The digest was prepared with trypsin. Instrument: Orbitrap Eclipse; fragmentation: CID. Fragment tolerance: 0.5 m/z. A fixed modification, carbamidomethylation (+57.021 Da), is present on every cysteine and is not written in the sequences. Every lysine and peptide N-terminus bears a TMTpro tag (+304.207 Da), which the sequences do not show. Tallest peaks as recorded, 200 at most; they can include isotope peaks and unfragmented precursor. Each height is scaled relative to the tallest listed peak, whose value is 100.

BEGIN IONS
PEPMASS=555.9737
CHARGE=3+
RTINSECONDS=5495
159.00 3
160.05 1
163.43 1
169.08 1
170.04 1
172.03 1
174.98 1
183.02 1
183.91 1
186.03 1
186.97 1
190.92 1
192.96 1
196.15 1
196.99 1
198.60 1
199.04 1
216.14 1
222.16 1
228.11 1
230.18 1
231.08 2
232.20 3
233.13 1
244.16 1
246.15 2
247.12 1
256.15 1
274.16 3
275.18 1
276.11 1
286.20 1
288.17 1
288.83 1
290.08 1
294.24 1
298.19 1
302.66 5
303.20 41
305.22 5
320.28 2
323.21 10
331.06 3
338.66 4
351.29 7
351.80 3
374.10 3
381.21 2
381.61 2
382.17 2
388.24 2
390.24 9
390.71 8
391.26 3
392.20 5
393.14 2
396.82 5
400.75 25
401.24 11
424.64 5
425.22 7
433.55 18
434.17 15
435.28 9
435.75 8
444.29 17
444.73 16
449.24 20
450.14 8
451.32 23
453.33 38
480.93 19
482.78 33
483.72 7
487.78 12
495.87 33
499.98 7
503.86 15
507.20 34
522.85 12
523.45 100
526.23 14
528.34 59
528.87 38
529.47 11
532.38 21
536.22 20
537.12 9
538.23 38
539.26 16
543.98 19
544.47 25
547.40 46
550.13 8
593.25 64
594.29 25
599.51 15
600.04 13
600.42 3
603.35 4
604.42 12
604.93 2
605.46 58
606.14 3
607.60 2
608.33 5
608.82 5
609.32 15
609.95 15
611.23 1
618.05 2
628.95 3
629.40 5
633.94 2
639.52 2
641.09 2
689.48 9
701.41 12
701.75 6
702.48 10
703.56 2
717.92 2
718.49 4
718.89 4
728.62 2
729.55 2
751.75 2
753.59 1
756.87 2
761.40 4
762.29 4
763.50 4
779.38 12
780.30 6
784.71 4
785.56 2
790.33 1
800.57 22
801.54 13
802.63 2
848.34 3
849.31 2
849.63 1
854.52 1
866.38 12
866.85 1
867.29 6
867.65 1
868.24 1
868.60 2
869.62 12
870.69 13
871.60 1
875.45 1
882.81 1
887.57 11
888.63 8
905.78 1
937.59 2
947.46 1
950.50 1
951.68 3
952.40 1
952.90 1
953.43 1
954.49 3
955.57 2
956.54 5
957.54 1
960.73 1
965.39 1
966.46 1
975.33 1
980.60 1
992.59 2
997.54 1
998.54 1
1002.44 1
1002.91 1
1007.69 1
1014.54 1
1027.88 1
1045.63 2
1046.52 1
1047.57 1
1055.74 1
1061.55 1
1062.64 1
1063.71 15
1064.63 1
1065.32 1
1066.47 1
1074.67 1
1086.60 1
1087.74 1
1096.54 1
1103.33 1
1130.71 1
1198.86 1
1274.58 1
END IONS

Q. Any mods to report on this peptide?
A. Negative.

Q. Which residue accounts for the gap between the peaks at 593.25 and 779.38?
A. The difference is 186.13, which corresponds to tryptophan (W), residue mass 186.08.

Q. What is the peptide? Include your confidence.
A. LIGLVSWGSGCGR
Confidence: near certain

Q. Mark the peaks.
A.
  593.25 y6
  528.34 b7-H2O++
  594.29 y6 iso1
  800.57 b5
  536.22 y5
  449.24 y4
  433.55 y8++
  444.29 b6++
  609.32 b9++
  801.54 b5 iso1
  869.62 b6-H2O
  701.41 b4
  779.38 y7
  866.38 y8
  887.57 b6
  390.24 y7++ or a1
  537.12 y5 iso1
  550.13 parent-H2O+++
  450.14 y4 iso1
  780.30 y7 iso1
  392.20 y3
  159.00 Imm-W
  232.20 y2
  717.92 b11++
  393.14 y3 iso1

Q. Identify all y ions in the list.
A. y2, y3, y4, y5, y6, y7 and y8.